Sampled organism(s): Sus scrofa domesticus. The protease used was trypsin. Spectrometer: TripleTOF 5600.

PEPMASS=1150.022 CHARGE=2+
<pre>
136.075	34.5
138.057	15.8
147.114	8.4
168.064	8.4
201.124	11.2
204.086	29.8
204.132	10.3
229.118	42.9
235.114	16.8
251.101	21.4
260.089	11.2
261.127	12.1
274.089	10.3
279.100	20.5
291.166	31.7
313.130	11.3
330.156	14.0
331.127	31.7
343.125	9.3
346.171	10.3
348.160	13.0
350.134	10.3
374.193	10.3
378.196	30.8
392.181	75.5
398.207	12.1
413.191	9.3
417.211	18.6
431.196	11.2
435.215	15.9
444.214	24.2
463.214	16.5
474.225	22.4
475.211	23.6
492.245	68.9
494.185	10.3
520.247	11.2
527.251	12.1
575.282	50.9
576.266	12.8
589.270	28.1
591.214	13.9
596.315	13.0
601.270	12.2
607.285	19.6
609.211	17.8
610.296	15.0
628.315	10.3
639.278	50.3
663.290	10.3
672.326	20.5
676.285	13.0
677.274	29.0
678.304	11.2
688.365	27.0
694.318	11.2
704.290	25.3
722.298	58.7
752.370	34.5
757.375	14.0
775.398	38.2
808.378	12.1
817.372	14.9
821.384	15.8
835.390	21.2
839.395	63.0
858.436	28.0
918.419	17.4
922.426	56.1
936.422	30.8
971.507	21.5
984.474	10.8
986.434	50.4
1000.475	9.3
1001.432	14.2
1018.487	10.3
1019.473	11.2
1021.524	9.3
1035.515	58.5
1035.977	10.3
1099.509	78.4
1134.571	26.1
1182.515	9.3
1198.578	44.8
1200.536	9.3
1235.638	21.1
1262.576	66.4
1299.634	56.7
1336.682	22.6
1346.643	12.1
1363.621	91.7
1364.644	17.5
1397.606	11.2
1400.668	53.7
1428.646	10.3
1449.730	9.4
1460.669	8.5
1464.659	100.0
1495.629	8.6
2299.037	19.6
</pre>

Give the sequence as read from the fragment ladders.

The precursor at m/z 1150.022 with charge 2+ has a neutral mass of 2298.029 Da.

Starting from water plus a proton (19.018), the y series reads from the C-terminus:
y1 147.114: +128.096 = K
y2 204.132: +57.018 = G
y3 291.166: +87.034 = S
y4 378.196: +87.030 = S
y5 492.245: +114.049 = N
y6 639.278: +147.033 = M(+15.99)
y7 752.370: +113.092 = L/I
y8 839.395: +87.025 = S
y9 986.434: +147.039 = M(+15.99)
y10 1099.509: +113.075 = L/I
y11 1262.576: +163.067 = Y
y12 1363.621: +101.045 = T
y13 1464.659: +101.038 = T
Gap between the last y ion and the whole peptide (MH+): 834.38 = a gap of unknown composition

We read the b series from the N-terminus, starting from a proton (1.007):
b2 229.118: +228.111 = perhaps D + L/I, or E + V, or M + P (order unknown)
b3 392.181: +163.063 = Y
b4 463.214: +71.033 = A
b5 520.247: +57.033 = G
b7 722.298: +202.051 = perhaps D + S (order unknown)
b8 835.390: +113.092 = L/I
b9 936.422: +101.032 = T
b11 1200.536: +264.114 = perhaps T + Y (order unknown)
b13 1460.669: +260.133 = perhaps F + L/I, or L/I + M(+15.99), or P + Y (order unknown)

Partial sequence: (228.111 Da)YAG(202.051 Da)LTTYLM(ox)SLM(ox)NSSGK. Any L could be I.

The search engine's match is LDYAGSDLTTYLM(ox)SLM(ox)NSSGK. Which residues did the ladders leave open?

228.111 = LD (calculated 228.111)
202.051 = SD (calculated 202.059)
Total: 2298.040 Da calculated, 2298.029 Da from the precursor.

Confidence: high
Fragment assignments:
1464.659  y13
1363.621  y12
1099.509  y10
392.181  b3
492.245  y5
1262.576  y11
839.395  y8
722.298  b7
1035.515  y10-CH4SO
1299.634  y12-CH4SO
922.426  y9-CH4SO
1400.668  y13-CH4SO
575.282  y6-CH4SO
986.434  y9
639.278  y6
1198.578  y11-CH4SO
229.118  b2
775.398  y8-CH4SO
136.075  immonium Y
752.370  y7
291.166  y3
331.127  int(AGSD)
378.196  y4
936.422  b9
589.270  b6-H2O
688.365  y7-CH4SO
704.290  b7-H2O
475.211  y5-NH3
474.225  y5-H2O
835.390  b8
2299.037  precursor
918.419  b9-H2O
463.214  b4
821.384  y8-H2O
817.372  b8-H2O
348.160  int(LM(ox)S)
261.127  int(LM(ox))
201.124  a2
260.089  int(GSD)
520.247  b5
1019.473  b10-H2O
204.132  y2
350.134  int(DYA)
1035.977  y19(2+)
1182.515  b11-H2O
1200.536  b11
1460.669  b13
147.114  y1